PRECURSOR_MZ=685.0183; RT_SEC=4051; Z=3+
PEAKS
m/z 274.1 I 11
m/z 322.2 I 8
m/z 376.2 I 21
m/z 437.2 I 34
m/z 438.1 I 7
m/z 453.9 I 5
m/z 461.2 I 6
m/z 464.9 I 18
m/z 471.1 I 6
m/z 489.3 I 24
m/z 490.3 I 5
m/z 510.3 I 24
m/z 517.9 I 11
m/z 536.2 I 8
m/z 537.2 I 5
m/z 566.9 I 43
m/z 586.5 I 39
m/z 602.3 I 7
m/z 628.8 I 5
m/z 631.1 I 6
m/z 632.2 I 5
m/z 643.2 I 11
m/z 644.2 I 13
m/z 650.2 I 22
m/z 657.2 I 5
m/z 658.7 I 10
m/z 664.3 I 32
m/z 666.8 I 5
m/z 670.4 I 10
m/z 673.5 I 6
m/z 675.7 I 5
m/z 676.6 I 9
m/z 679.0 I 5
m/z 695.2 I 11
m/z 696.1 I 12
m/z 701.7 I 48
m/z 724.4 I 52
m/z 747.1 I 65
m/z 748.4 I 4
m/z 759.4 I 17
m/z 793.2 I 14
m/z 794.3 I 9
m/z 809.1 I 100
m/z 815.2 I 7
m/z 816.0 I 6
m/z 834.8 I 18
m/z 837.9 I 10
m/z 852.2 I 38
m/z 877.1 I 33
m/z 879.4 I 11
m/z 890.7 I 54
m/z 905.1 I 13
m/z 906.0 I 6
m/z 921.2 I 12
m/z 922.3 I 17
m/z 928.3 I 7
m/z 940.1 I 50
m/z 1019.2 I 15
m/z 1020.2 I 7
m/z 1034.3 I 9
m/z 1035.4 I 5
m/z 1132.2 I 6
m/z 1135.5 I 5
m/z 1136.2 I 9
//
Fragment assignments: y2 = 274.1; y3 = 437.2; y3 iso1 = 438.1; y7 2+ = 461.2; b3 = 471.1; b7 2+ = 510.3; y8 2+ = 517.9; y4 = 536.2; b8 2+ = 566.9; b4 = 631.1; y5 = 664.3; prec-H2O 3+ = 679.0; b10 2+ = 695.2; b11 2+ = 759.4; y6 = 793.2; y6 iso1 = 794.3; b12 2+ = 809.1; y14 2+ = 877.1; b13 2+ = 890.7; y7 = 921.2; b14 2+ = 940.1; b7 = 1019.2; b7 iso1 = 1020.2; y8 = 1034.3; y8 iso1 = 1035.4; b8 = 1132.2
Proposed sequence: (+229.16)-AAVC(+57.02)DC(+57.02)ILQEQVYVR
Assignment confidence: 90%
Next best: none close
Molecular formula: C85[13C]4H146N23[15N]O27S2 | Monoisotopic mass: 2052.0335 Da | Share of listed intensity explained: 48% | Bond coverage: 11 of 14 | Protein: Large ribosomal subunit protein mL65 (Mrps30, Q9D0G0) | Precursor neutral mass: 2052.033 Da

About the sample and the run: This one is from Mus musculus. Protease: trypsin. Precursors were fragmented using CID. Expect fragment mass errors of up to 0.5 m/z.